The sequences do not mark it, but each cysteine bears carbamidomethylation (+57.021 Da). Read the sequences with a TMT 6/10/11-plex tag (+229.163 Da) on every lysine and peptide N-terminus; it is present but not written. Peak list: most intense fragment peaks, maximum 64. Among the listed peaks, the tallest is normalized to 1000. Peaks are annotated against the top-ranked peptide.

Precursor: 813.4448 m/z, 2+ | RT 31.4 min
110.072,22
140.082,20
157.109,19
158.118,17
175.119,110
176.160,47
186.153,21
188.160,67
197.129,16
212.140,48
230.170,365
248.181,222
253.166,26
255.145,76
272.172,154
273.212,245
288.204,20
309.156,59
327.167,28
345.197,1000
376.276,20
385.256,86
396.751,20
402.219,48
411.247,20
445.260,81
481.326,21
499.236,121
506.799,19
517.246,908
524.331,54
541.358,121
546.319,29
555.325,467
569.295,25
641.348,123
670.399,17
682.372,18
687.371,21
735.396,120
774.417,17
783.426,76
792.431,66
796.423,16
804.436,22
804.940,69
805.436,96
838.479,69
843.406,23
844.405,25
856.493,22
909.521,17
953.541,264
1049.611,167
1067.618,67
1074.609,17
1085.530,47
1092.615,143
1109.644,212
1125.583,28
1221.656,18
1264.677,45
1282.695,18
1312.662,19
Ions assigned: 175.12 y1 +R | 272.17 y2 +P | 541.36 y4 +LR | 670.40 y5 +E | 506.80 y8^2+ +TQI | 1109.64 y9 +P | 555.33 y9^2+ | 641.35 y11^2+ +GD | 345.20 b1 +D | 402.22 b2 +G | 517.25 b3 +D | 843.41 b6 +PTQ | 1085.53 b8 +IE | 157.11 y1-H2O | 255.15 y2-NH3 | 411.25 y3-NH3 | 524.33 y4-NH3 | 1092.62 y9-NH3 | 546.32 y9-H2O^2+ | 1264.68 y11-NH3 | 499.24 b3-H2O | 804.44 prec-H2O^2+ | 309.16 internal-PTQ-H2O | 327.17 internal-PTQ | 569.30 internal-PTQIE | 230.17 intact tag
Likeliest peptide: DGDPTQIELRPR 0.99
Monoisotopic mass: 1624.8736 Da | Mass error: +0.9 ppm | Share of listed intensity explained: 66% | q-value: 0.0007 | Protein: Voltage-dependent L-type calcium channel subunit alpha-1S (Cacna1s, Q02789) | Protein positions: 977-988 | Residues the ladder does not order: T5-Q6, L9-R10

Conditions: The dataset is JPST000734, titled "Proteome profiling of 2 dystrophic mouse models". The biological source of the sample is Mus musculus. Sample conditions: strain: C57BL/6 background; material: tibialis anterior muscle; health: mixed: healthy and Duchenne muscular dystrophy models; time: 80 weeks of age; multiplexed genotypes: wild type, mdx, mdx52 (3 mice each); fraction: IEF fraction 31. Digestion: trypsin. The instrument was Q Exactive, and the fragmentation method was HCD.